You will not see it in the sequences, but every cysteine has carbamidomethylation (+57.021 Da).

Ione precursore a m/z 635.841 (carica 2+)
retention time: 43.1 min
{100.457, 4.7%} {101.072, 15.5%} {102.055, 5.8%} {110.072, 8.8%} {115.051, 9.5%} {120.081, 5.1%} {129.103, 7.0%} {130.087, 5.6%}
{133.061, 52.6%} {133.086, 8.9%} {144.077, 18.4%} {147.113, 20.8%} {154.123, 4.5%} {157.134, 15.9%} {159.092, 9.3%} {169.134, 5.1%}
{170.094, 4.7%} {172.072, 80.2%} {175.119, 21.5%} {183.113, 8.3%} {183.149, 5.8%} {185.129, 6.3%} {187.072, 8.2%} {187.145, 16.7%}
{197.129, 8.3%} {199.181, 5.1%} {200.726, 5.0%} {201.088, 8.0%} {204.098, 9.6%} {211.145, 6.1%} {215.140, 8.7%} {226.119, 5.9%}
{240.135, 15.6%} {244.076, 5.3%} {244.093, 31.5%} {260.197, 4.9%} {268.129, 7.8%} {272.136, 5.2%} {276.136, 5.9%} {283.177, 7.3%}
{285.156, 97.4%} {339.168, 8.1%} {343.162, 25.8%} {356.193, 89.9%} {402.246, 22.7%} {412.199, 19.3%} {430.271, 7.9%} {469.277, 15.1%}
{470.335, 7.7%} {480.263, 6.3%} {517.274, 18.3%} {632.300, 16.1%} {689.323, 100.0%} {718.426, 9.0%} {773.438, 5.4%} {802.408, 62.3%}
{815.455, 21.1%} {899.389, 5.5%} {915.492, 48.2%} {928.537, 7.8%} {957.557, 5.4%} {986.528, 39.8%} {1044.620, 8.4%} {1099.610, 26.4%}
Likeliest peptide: [Carbamyl]-QLALIGDDINR
P(correct): 0.90
Not ruled out: none
Formula: C53H91N17O19
Theoretical neutral mass: 1269.6677 Da
Explained intensity: 64%
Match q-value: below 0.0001
Taxon: Mus musculus
Measured neutral mass: 1269.667 Da
Peak annotations:
101.072,imm. Q
144.077,a(1)
157.134,internal-LA-CO
172.072,b(1)
175.119,y(1)
185.129,internal-LA
268.129,b(2)-NH3
272.136,y(2)-NH3
285.156,b(2)
339.168,b(3)-NH3
343.162,internal-DIN
356.193,b(3)
402.246,y(3)
469.277,b(4)
517.274,y(4)
632.300,y(5)
689.323,y(6)
802.408,y(7)
915.492,y(8)
986.528,y(9)
1099.610,y(10)

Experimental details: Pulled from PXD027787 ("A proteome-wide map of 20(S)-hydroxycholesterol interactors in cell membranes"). Organism of origin: Mus musculus. Experimental condition: strain: NIH3T3; material: cell lysate; extract: biotinylated 20(S)-hydroxycholesterol probe pulldown. Protease: trypsin. Ions fragmented via HCD.